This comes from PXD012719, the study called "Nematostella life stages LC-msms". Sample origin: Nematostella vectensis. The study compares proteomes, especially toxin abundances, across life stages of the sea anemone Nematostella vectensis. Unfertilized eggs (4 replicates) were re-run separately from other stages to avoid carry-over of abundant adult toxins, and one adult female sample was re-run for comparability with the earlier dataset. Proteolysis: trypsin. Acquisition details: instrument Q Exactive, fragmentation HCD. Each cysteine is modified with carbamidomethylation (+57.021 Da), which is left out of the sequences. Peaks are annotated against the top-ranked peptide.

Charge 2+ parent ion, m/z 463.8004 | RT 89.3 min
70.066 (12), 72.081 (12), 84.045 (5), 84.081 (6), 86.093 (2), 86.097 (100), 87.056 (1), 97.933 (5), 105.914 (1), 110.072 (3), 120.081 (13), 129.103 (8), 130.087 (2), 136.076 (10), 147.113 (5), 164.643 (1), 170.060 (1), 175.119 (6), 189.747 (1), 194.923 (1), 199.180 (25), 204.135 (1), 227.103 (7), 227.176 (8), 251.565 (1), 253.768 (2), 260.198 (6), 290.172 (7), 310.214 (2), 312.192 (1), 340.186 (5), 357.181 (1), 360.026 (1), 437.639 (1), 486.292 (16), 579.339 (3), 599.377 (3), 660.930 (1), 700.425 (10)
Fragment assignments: 86.097 = immonium L/I | 199.180 = a2 | 486.292 = y4 | 70.066 = immonium P | 700.425 = y6 | 129.103 = y1-H2O | 227.176 = b2 | 227.103 = internal PE | 84.081 = immonium K-NH3 | 260.198 = y2 | 84.045 = immonium E-H2O | 147.113 = y1 | 340.186 = internal LPE | 599.377 = y5 | 130.087 = y1-NH3 | 310.214 = b3-H2O | 312.192 = internal TLP
Rank 1: ILTLPELK (99%)
Theoretical neutral mass: 925.5848 Da
Error: +1.5 ppm
Share of listed intensity explained: 74%
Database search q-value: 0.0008
Organism: Nematostella vectensis
Measured neutral mass: 925.586 Da
Residues the ladder does not order: P5-E6